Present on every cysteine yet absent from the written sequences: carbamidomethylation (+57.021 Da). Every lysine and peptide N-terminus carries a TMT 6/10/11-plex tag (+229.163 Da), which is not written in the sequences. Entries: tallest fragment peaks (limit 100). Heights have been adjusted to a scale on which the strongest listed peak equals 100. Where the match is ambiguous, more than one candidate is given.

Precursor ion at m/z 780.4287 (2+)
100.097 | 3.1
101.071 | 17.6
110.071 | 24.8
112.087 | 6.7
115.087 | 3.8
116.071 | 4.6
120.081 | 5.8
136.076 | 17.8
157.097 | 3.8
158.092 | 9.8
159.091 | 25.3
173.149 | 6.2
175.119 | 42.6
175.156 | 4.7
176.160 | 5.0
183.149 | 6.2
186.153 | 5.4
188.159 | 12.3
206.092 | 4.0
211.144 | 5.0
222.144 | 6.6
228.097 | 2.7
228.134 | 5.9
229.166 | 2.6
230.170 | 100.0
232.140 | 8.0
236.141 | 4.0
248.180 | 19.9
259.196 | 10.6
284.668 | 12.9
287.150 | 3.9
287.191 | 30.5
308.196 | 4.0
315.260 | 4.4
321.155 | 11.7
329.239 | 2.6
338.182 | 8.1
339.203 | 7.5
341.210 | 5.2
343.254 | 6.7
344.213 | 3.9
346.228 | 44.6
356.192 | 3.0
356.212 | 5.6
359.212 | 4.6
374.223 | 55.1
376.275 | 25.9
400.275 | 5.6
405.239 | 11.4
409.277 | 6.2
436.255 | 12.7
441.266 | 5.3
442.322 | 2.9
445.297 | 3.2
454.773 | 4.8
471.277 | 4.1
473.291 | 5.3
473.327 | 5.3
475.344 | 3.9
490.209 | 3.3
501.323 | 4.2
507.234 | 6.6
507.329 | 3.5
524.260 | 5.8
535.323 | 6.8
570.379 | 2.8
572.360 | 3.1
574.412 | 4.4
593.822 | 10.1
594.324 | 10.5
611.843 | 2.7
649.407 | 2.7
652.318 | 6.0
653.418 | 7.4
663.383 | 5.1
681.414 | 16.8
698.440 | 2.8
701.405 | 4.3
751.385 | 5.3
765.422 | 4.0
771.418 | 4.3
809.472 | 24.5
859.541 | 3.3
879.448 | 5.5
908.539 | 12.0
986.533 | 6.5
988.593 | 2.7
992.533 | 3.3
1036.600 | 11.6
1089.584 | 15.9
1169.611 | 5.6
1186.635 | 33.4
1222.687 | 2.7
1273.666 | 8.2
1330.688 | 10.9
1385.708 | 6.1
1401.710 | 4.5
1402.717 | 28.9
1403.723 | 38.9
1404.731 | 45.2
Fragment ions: immonium Q = 101.071, immonium R-NH3 = 112.087, immonium Y = 136.076, y1-NH3 = 158.092, immonium W = 159.091, y1 = 175.119, internal PL-CO = 183.149, internal PL = 211.144, internal QV = 228.134, cleaved tag = 230.170, a1 = 259.196, b1 = 287.191, internal PPL = 308.196, y2-NH3 = 321.155, y2 = 338.182, internal PLQ = 339.203, a2 = 346.228, internal QVQ = 356.192, b2-H2O = 356.212, b2 = 374.223, internal PPLQ = 436.255, b3 = 471.277, y3-NH3 = 507.234, y3 = 524.260, internal PPLQV = 535.323, y9^2 = 593.822, y9^2 isotope = 594.324, y4 = 652.318, a5 = 653.418, internal PPLQVQ = 663.383, b5 = 681.414, y5 = 751.385, precursor-H2O^2 = 771.418, b6 = 809.472, y6 = 879.448, b7 = 908.539, y7 = 992.533, b8 = 1036.600, y8 = 1089.584, y9-NH3 = 1169.611, y9 = 1186.635, b9 = 1222.687, y10 = 1273.666
Candidates:
* GSPPLQVQWYR [confident]
PTMs: only the fixed ones
Molecular formula: C70[13C]4H111N18[15N]O18
Cleavages seen: 10 of 10
Taxon: Oreochromis niloticus
Neutral mass: 1558.843 Da
Order taken from the database: none

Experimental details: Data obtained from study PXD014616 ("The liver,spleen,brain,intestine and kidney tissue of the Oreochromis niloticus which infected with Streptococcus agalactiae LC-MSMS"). Species sampled: Oreochromis niloticus niloticus. Protease for the digest: trypsin. Instrument: Q Exactive; fragmentation: HCD.